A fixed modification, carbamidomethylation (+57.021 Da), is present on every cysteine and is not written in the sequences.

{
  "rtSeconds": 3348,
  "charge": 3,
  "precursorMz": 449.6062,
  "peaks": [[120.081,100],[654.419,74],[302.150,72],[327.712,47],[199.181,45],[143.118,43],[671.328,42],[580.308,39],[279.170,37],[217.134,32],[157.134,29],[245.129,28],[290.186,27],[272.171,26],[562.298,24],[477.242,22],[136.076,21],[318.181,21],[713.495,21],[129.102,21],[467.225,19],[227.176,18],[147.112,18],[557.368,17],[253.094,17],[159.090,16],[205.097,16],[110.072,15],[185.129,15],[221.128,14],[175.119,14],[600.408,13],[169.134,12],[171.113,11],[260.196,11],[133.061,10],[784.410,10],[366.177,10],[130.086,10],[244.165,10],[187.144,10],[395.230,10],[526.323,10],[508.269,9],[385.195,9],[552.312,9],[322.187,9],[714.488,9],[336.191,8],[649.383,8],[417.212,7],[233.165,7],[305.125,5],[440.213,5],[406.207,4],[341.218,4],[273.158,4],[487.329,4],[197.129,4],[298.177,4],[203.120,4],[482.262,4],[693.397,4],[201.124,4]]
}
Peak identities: y1 = 147.112 | y2 = 260.196 | y3 2+ = 187.144 | y5 = 557.368 | y6 = 654.419 | y6 2+ = 327.712 | b2 = 253.094 | b3 = 366.177 | b4 = 467.225 | b5 = 580.308 | b6 = 693.397 | y1-H2O = 129.102 | y1-NH3 = 130.086 | b5-H2O = 562.298 | a5 = 552.312 | internal-PSL = 298.177 | internal-IPPS = 395.230 | immonium H = 110.072
Shortlist:
* HDLTLIPPSLLK | 99%
PTMs: none; Chemical formula: C63H107N15O17; Mass error: -0.1 ppm; Cleavages seen: 9 of 11; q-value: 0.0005; Source protein: Epoxide hydrolase (PSYICH_LOCUS5560, A0A9P0GB51); Location: 402-413; Observed mass: 1345.797 Da

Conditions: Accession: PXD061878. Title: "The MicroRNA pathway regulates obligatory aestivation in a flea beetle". Organism: Psylliodes chrysocephalus. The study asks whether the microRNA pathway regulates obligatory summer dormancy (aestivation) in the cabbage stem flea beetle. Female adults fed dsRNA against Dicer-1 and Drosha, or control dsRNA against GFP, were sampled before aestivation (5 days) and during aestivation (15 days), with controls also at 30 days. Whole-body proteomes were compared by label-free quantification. Sample details: material: whole body, adult females (pool of 4). Proteolysis was carried out with trypsin. Fragmentation by HCD; spectra measured on Q Exactive.